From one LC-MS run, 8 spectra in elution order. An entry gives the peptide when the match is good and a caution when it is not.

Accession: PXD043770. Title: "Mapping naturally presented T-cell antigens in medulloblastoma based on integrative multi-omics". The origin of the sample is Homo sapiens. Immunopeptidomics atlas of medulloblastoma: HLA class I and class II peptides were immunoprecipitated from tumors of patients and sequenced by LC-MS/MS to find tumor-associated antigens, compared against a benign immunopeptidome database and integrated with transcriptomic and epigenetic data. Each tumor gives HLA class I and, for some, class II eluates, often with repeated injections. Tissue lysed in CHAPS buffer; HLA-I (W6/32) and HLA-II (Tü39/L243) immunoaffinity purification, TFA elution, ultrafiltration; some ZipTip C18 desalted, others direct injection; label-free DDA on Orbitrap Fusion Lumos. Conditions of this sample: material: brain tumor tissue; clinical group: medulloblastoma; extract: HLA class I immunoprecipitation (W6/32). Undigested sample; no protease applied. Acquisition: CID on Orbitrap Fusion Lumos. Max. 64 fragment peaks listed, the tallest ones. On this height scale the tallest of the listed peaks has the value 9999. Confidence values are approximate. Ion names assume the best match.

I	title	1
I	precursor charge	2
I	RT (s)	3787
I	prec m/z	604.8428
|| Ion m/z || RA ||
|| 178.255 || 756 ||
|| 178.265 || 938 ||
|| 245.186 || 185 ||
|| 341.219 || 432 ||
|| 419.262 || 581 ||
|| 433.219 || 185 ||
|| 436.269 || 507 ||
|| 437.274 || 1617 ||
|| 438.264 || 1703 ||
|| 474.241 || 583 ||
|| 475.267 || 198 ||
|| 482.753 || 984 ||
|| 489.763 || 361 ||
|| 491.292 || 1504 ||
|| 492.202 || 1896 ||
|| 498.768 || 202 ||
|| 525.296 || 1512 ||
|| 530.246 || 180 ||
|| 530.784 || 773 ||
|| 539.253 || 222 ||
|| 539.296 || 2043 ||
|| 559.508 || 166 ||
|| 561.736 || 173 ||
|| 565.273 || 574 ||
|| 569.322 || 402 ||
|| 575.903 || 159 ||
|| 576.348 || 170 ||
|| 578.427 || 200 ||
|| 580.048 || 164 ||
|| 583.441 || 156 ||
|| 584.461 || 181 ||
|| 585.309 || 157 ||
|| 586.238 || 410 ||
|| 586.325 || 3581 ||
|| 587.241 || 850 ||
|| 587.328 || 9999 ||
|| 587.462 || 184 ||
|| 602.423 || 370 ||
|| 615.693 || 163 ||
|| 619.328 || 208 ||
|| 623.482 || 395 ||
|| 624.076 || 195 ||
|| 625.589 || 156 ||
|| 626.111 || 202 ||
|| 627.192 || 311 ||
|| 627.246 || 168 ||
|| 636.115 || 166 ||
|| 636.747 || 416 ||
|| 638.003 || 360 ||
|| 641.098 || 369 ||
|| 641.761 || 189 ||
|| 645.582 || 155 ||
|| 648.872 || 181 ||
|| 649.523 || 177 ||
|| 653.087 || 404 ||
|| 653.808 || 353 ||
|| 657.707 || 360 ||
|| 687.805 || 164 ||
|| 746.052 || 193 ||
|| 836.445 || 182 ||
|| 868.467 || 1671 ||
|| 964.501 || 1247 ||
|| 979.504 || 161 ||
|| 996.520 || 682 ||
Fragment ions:
y2: 245.186
b3: 341.219
b8-NH3(2+): 474.241
b8(2+): 482.753
y8(2+): 498.768
b9-NH3(2+): 530.784
b9(2+): 539.296
y7: 868.467
b8: 964.501
y8-NH3: 979.504
y8: 996.520
Candidates, best first:
1) VLQPHQNFLL, highly likely
Modified residues: none | Backbone bonds with an ion: 4 of 9 | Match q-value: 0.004 | Residues the ladder does not order: V1-L2, P4-F8

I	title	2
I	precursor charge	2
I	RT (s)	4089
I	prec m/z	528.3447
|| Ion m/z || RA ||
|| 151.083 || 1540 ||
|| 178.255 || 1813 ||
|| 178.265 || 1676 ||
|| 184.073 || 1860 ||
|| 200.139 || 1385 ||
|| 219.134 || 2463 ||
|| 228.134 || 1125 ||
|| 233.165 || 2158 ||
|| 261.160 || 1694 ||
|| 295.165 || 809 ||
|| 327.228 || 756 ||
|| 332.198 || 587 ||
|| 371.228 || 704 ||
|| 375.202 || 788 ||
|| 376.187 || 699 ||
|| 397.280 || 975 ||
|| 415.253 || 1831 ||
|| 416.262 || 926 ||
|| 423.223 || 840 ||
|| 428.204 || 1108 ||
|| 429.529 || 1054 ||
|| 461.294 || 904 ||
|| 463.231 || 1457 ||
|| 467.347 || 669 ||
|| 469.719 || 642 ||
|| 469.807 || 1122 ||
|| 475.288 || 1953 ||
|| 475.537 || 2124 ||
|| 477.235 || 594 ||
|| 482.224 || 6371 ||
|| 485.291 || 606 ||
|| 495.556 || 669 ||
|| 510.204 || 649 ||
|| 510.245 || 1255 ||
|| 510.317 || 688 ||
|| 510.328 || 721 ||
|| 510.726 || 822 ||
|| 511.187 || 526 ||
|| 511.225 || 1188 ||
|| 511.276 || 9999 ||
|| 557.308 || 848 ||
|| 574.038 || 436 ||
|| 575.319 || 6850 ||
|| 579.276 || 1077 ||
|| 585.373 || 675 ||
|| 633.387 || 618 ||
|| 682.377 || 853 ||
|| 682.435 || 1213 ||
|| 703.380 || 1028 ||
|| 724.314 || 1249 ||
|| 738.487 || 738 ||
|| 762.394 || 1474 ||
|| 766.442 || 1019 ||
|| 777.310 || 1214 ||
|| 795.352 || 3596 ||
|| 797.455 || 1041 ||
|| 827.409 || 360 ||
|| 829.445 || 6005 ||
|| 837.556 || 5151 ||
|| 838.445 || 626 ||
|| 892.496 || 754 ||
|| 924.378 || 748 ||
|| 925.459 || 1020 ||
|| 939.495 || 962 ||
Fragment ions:
y2: 219.134
b9-NH3(2+): 461.294
b9(2+): 469.807
b7: 738.487
b8: 837.556
Candidates, best first:
1) KLLGNVLVTV, less likely

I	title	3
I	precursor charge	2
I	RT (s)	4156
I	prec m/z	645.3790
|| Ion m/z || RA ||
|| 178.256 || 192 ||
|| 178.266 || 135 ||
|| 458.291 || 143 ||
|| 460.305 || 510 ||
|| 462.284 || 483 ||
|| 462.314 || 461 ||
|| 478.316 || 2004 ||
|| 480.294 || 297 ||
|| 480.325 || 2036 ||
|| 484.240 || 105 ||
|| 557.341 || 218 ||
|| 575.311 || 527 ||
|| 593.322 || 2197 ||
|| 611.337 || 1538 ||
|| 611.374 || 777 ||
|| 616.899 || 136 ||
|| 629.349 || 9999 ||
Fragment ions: no assignments
Candidates, best first: unidentified

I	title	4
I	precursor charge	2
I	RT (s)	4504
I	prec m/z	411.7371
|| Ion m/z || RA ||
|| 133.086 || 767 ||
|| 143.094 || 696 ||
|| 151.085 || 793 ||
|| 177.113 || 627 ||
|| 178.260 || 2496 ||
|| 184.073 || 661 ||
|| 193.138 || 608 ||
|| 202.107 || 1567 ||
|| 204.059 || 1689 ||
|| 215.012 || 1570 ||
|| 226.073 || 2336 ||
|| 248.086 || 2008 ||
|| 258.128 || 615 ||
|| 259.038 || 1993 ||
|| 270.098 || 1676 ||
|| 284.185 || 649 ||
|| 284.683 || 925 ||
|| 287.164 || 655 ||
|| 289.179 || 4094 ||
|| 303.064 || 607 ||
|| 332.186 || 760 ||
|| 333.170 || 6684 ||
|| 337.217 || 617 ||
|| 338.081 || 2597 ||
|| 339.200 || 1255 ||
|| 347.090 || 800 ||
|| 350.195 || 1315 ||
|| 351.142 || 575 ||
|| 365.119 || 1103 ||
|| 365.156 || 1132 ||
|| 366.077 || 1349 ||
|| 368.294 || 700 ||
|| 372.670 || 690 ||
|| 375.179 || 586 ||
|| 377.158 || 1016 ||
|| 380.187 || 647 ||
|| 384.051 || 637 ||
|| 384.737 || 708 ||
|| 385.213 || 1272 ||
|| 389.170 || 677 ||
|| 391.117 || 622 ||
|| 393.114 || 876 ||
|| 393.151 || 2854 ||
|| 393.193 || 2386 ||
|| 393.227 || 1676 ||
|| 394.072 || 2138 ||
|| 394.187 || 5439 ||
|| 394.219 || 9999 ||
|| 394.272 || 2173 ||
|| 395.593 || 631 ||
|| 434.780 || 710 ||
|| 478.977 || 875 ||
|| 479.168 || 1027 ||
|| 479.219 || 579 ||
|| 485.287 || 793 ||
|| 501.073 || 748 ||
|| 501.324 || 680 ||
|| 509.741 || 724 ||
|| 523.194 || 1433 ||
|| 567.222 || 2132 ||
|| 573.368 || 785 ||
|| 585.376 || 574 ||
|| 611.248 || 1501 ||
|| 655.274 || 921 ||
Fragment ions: no assignments
Candidates, best first: no reliable match

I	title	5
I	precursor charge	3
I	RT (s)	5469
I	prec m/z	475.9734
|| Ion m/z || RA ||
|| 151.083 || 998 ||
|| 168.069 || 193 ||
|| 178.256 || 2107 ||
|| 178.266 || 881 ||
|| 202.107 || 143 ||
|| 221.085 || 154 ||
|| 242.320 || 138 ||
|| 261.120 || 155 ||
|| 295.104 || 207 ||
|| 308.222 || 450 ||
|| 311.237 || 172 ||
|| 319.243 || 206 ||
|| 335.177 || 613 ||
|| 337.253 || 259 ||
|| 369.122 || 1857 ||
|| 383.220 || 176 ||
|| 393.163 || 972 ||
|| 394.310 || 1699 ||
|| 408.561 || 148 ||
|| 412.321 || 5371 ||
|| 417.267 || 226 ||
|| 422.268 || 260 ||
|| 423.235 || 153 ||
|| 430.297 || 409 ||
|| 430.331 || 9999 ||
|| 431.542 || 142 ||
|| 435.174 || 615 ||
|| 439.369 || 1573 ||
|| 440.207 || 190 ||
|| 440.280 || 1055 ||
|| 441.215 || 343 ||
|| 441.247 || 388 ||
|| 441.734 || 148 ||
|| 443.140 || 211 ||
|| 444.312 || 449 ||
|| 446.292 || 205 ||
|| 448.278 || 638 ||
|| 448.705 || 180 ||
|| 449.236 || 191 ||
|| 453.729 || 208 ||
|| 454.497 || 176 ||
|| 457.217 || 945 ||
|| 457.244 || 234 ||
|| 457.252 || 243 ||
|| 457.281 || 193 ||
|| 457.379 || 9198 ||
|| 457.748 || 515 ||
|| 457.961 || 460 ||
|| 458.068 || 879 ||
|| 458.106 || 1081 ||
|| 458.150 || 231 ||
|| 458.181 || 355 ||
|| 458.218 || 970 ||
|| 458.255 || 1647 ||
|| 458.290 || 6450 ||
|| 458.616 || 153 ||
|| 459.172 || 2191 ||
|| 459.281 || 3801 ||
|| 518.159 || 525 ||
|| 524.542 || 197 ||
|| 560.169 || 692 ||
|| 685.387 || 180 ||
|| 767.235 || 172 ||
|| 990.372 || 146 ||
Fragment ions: no assignments
Candidates, best first: not identified

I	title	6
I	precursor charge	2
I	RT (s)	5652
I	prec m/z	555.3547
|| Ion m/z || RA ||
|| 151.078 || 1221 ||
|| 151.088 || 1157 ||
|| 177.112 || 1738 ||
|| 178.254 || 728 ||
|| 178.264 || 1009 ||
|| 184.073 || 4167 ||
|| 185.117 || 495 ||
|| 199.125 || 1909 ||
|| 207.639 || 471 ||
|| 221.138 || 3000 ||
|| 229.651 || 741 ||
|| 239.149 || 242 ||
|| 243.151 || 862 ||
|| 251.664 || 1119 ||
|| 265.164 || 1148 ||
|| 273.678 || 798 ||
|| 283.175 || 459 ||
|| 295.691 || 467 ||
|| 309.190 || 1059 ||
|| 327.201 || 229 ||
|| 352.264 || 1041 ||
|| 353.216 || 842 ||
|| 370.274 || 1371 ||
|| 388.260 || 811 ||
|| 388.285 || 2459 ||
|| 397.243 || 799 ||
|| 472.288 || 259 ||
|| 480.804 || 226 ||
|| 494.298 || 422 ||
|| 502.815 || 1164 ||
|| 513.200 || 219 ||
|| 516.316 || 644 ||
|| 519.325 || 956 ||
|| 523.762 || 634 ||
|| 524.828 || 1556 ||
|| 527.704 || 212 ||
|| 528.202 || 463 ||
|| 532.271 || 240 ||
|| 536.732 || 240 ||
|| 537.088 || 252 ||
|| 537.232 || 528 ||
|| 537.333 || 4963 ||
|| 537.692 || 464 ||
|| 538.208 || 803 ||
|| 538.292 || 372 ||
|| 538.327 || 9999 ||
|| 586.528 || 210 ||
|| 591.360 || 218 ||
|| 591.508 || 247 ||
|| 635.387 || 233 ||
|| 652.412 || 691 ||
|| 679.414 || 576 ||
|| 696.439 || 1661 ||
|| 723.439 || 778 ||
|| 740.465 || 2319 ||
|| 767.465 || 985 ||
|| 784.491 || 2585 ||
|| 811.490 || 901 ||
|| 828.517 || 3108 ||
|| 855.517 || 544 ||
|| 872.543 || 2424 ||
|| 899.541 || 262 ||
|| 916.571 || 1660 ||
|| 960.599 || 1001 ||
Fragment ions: no assignments
Candidates, best first: no confident match

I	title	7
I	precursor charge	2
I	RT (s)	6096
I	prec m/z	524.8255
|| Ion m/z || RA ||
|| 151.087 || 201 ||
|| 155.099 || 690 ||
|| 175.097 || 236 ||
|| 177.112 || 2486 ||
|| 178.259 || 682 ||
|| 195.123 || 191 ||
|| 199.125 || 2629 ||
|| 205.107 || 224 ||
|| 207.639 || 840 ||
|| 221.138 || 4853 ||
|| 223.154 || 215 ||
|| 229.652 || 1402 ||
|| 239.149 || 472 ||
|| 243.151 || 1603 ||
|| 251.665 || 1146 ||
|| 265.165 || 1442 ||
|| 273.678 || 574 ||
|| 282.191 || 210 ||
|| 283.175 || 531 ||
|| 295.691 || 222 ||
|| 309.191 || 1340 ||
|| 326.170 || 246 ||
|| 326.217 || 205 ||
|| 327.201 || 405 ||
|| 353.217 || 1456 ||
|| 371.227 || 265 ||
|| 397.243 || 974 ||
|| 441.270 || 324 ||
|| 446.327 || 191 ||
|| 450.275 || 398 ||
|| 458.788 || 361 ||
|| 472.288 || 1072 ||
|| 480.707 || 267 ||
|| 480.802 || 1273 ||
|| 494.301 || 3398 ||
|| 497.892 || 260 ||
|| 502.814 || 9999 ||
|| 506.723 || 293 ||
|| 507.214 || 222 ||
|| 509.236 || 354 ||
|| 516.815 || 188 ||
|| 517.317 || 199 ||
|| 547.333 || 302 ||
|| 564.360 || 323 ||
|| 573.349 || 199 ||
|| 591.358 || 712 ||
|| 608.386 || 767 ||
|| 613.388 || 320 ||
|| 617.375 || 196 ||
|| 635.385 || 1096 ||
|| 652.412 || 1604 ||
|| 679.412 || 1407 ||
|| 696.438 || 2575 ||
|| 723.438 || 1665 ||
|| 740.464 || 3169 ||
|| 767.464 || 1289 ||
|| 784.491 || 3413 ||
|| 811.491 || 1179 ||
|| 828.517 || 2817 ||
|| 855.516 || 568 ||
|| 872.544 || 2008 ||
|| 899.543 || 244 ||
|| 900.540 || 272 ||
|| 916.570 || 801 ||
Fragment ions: no assignments
Candidates, best first: unassigned

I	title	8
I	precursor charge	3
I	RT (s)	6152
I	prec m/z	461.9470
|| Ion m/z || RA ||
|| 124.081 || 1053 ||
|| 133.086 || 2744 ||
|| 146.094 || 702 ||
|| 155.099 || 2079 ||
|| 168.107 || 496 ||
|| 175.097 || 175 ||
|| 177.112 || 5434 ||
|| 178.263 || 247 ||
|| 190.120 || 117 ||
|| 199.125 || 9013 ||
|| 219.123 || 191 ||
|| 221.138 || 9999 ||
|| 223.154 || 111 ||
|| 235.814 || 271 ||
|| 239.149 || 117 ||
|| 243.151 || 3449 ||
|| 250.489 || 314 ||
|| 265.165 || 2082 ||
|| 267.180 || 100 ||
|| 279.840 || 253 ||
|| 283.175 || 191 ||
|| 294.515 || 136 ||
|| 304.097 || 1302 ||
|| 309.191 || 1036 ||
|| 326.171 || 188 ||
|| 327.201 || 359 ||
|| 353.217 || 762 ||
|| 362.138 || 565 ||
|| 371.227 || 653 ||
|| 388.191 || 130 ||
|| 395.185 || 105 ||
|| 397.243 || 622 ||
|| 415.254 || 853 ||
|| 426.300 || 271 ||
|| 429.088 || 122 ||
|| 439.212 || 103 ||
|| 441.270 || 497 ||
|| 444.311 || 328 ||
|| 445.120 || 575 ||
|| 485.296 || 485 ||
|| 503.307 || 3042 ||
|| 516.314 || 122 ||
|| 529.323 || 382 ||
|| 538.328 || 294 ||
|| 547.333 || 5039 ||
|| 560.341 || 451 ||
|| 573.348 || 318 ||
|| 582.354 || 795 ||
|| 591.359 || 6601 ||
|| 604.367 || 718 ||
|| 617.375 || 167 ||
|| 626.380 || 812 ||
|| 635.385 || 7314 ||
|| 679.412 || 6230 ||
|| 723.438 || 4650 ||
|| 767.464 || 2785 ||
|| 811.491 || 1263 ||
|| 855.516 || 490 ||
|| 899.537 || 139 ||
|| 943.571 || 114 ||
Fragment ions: no assignments
Candidates, best first: none found